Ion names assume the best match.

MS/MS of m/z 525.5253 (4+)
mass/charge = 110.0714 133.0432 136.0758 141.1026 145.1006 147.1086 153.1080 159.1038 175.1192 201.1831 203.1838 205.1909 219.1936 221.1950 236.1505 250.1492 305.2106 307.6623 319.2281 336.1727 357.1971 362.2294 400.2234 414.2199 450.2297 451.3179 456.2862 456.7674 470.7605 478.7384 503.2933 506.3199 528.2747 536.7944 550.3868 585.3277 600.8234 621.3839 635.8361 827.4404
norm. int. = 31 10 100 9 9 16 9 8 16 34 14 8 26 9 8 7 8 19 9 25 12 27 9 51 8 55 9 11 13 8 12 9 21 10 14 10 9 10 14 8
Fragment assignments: 451.32 is y1 +K[+304.2054], 550.39 is y2 +V, 585.33 is b2 +[+304.2054]-HE[+14.0157], 357.20 is b3++ +Q, 414.22 is b4++ +N, 470.76 is b5++ +I, 528.27 is b6++ +D, 110.07 is imm. H, 133.04 is imm. C(cam), 136.08 is imm. Y, 305.21 is tag ion
Ranking:
1. [+304.2054]-HE[+14.0157]QNIDC[+57.0215]GGGYVK[+304.2054] (confidence 65%)
Precursor neutral mass: 2098.072 Da

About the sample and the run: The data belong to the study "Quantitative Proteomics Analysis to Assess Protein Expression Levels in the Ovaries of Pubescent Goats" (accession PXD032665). The sample under study is from Capra hircus. The protease here was trypsin. Analysis was carried out on Q Exactive HF.